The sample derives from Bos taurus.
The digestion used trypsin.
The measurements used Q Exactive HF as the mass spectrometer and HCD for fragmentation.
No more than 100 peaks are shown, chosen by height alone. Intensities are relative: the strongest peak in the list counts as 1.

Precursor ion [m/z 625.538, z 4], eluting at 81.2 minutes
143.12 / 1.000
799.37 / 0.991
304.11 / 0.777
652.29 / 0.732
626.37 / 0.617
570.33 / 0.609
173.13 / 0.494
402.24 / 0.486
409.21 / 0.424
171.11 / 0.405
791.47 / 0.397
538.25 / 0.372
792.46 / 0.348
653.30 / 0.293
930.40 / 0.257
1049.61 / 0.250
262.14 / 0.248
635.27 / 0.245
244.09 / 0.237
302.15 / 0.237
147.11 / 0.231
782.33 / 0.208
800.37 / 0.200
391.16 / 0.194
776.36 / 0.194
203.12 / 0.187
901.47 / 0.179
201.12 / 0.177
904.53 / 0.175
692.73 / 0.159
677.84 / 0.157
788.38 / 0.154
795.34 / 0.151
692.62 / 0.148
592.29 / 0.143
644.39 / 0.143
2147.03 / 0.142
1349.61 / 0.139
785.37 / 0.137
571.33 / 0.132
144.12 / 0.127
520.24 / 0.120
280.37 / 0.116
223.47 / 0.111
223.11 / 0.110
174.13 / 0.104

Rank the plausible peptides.
AVMVSHYIHDLSSEMFNEFDK 0.99

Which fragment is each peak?
143.12 a2+ | 799.37 y6+ | 304.11 int SSE | 652.29 y5+ | 173.13 int LS-CO | 409.21 y3+ | 171.11 b2+ | 538.25 y4+ | 653.30 y5+ isotope | 930.40 y7+ | 262.14 y2+ | 635.27 y5-NH3+ | 244.09 int NE | 302.15 b3+ | 147.11 y1+ | 782.33 y6-NH3+ | 800.37 y6+ isotope | 776.36 b14-H2O++ | 901.47 b8+ | 201.12 int LS | 788.38 b7+ | 785.37 b14++ | 144.12 a2+ isotope | 520.24 y4-H2O+ | 174.13 int LS-CO isotope

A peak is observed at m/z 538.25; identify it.
The peak at m/z 538.25 is assigned to y4+, which represents the last 4 residues (EFDK), charge 1+.

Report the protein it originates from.
Prolactin (PRL, P01239), residues 52 to 72; number of other genes with the same peptide: 1.

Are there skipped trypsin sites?
Missed cleavages: none.

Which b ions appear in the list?
b2, b3, b7, b8 and b14.